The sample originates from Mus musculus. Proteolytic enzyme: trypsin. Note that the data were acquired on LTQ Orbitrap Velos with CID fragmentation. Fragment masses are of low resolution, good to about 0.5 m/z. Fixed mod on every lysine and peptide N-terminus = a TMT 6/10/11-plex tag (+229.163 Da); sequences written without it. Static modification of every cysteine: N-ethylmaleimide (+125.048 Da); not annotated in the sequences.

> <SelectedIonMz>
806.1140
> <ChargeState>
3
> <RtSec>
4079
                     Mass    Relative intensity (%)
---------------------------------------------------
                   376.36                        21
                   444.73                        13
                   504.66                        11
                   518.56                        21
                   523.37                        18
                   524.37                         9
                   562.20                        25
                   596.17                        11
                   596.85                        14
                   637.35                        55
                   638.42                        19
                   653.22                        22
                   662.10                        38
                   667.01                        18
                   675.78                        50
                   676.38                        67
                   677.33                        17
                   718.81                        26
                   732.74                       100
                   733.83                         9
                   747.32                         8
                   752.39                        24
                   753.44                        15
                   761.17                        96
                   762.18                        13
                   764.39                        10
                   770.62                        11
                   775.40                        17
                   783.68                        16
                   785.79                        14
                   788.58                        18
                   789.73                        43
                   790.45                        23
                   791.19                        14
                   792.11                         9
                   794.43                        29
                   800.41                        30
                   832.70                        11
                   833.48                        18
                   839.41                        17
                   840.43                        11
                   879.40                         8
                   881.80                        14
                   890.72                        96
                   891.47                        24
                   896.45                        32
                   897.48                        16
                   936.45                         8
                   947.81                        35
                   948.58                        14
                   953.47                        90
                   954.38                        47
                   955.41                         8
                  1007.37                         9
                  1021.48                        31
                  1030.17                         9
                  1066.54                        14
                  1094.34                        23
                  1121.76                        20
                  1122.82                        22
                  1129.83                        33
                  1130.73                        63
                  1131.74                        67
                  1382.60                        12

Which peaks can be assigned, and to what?
376.36 = y1+; 523.37 = y2+; 637.35 = y3+; 752.39 = y4+; 839.41 = y5+; 896.45 = y6+; 953.47 = y7+; 1066.54 = y8+; 444.73 = b4++; 518.56 = b5++; 1122.82 = b6+; 675.78 = b7++; 732.74 = b8++; 761.17 = b9++; 789.73 = b10++; 890.72 = b12++; 947.81 = b13++; 1021.48 = b14++; 879.40 = y6-NH3+; 667.01 = b7-H2O++; 800.41 = precursor-H2O+++; 638.42 = y3+ iso1; 753.44 = y4+ iso1; 840.43 = y5+ iso1; 897.48 = y6+ iso1; 954.38 = y7+ iso1

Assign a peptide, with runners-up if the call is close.
SKLTFSCLGGSDNFK, 99%

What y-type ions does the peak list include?
y1, y2, y3, y4, y5, y6, y7 and y8.

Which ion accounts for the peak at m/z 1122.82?
m/z 1122.82 is identified as b6+, representing the first 6 residues (SKLTFS), charge 1+.

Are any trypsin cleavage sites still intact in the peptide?
Yes, 1: after K2.

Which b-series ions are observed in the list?
b4, b5, b6, b7, b8, b9, b10, b12, b13 and b14.